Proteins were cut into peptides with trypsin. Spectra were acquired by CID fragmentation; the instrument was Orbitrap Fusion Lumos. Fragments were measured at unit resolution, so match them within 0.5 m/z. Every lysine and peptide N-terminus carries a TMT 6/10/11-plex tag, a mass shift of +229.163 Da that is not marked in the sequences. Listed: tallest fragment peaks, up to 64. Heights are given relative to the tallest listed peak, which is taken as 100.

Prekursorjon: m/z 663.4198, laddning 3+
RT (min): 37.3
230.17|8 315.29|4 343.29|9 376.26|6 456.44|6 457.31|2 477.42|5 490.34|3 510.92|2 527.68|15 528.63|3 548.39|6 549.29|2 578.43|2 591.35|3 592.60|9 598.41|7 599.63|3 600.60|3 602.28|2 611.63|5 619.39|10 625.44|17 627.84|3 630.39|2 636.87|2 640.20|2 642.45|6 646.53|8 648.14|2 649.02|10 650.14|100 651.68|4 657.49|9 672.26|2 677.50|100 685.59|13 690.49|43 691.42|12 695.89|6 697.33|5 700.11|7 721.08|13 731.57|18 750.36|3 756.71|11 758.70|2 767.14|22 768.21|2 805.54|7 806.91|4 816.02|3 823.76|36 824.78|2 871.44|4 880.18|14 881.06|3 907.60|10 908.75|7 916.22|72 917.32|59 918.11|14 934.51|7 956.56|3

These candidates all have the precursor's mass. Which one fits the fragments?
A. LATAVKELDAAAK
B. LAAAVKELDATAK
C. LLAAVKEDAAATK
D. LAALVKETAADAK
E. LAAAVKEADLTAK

Candidate C: LLAAVKEDAAATK.

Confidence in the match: high, 99%
Assignments:
m/z 650.14: b8^2
m/z 690.49: y5
m/z 823.76: y12^2
m/z 767.14: y11^2
m/z 731.57: y10^2
m/z 527.68: b6^2 or b3
m/z 721.08: b10^2
m/z 685.59: b9^2
m/z 691.42: y5 M+1
m/z 756.71: b11^2
m/z 619.39: y4
m/z 657.49: precursor-H2O^3
m/z 592.60: b7^2
m/z 343.29: b1
m/z 646.53: y8^2
m/z 934.51: y7
m/z 805.54: y6
m/z 598.41: b4
m/z 548.39: y3
m/z 456.44: b2
m/z 695.89: y9^2
m/z 376.26: y1
m/z 477.42: y2
m/z 315.29: a1
m/z 457.31: b2 M+1
m/z 549.29: y3 M+1